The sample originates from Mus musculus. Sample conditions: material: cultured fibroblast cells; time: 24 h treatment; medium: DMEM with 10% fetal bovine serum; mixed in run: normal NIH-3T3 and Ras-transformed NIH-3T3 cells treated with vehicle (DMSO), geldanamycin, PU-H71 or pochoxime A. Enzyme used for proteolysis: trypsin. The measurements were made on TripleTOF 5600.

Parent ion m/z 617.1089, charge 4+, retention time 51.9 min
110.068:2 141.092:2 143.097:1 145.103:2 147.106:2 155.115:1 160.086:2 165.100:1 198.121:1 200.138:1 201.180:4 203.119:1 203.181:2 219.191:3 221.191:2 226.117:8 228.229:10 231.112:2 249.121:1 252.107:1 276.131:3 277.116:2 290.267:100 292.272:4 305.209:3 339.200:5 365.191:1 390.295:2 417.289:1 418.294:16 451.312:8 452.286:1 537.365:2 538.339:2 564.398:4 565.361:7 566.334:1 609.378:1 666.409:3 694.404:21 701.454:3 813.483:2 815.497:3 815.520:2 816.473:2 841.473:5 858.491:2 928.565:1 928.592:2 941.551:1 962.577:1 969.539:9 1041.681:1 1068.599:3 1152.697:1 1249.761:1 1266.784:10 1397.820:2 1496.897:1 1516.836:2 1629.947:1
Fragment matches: 451.312 is y1 +K[iTRAQ8plex] | 564.398 is y2 +L | 701.454 is y3 +H | 815.497 is y4 +N | 928.592 is y5 +L | 1041.681 is y6 +L | 1266.784 is y8 +PQ | 1397.820 is y9 +M | 1496.897 is y10 +V | 418.294 is b1 +[iTRAQ8plex]-I | 565.361 is b2 +F | 694.404 is b3 +E | 841.473 is b4 +F | 969.539 is b5 +Q | 1068.599 is b6 +V | 1152.697 is y7-NH3 | 1249.761 is y8-NH3 | 390.295 is a1 | 537.365 is a2 | 666.409 is a3 | 813.483 is a4 | 339.200 is internal PQL | 365.191 is internal LNH | 452.286 is internal PQLL | 110.068 is immonium H | 305.209 is intact tag
Likeliest peptide: [iTRAQ8plex]-IFEFQVMPQLLNHLK[iTRAQ8plex]
Confidence: confident
Modified residues: an iTRAQ 8-plex tag on the N-terminus and an iTRAQ 8-plex tag on K15 | Calculated mass: 2464.4126 Da | Error: -2.5 ppm | Matched intensity: 41% | Bonds covered: 13 of 14 | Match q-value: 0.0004 | Measured neutral mass: 2464.406 Da | Stretches of unproven order: P8-Q9